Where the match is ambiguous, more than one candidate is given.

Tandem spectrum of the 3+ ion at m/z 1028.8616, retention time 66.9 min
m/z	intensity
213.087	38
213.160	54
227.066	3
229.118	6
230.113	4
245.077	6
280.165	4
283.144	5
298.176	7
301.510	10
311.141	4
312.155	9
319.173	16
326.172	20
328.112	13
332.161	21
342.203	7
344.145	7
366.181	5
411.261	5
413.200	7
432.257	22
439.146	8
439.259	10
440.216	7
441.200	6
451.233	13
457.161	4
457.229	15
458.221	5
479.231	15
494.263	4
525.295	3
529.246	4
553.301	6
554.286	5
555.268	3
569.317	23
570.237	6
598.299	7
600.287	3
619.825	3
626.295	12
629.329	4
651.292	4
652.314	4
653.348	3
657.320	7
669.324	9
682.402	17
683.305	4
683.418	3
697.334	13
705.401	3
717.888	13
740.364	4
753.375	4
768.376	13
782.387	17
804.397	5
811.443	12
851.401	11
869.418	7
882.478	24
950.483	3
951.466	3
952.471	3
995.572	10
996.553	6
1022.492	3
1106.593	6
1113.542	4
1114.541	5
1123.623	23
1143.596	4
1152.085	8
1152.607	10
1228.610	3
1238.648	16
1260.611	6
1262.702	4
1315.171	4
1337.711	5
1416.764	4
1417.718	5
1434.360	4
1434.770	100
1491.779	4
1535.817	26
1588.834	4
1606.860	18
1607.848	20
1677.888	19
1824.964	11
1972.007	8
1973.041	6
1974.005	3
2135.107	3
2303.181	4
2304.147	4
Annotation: 319.17 is y3, 432.26 is y4, 569.32 is y5, 682.40 is y6, 811.44 is y7, 882.48 is y8, 995.57 is y9, 1123.62 is y10, 1238.65 is y11, 619.83 is y11++, 1337.71 is y12, 1434.77 is y13, 717.89 is y13++, 1535.82 is y14, 1606.86 is y15, 1677.89 is y16, 1824.96 is y17, 1972.01 is y18, 2135.11 is y19, 2303.18 is y21, 1152.09 is y21++, 213.16 is b2, 342.20 is b3, 457.23 is b4, 554.29 is b5, 782.39 is b7, 950.48 is b9, 1113.54 is b10, 1260.61 is b11, 1106.59 is y10-NH3, 553.30 is y10-H2O++, 1416.76 is y13-H2O, 1588.83 is y15-H2O, 1143.60 is y21-NH3++, 651.29 is b6-H2O, 213.09 is internal DP, 227.07 is internal ED-H2O, 229.12 is internal VE, 245.08 is internal ED, 280.17 is internal TPV-H2O, 283.14 is internal YF-CO, 298.18 is internal TPV, 311.14 is internal YF, 312.16 is internal PVD, 326.17 is internal PDL, 328.11 is internal DPD, 332.16 is internal PAY, 344.15 is internal VED, 366.18 is internal FFA, 413.20 is internal TPVD, 440.22 is internal PVDQ, 441.20 is internal VEDP, 451.23 is internal AELH, 479.23 is internal PAYF, 494.26 is internal PDLPA, 529.25 is internal AYFF, 626.30 is internal PAYFF, 657.32 is internal PDLPAY, 697.33 is internal PAYFFA, 1114.54 is b10 isotope
Peptide: LVEDPDLPAYFFAATPVDQLAELHLGSR, probability 99%
Modifications: none; Calculated monoisotopic mass: 3083.5604 Da; Precursor error: +0.8 ppm; Backbone bonds with an ion: 22 of 27; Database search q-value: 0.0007; Observed mass: 3083.563 Da

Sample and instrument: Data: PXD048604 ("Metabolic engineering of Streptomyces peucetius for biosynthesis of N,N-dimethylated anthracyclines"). In terms of species, the sample is from Streptomyces peucetius subsp. caesius. Cleavage enzyme: trypsin. The instrument in this experiment was Q Exactive HF; ions were fragmented by HCD.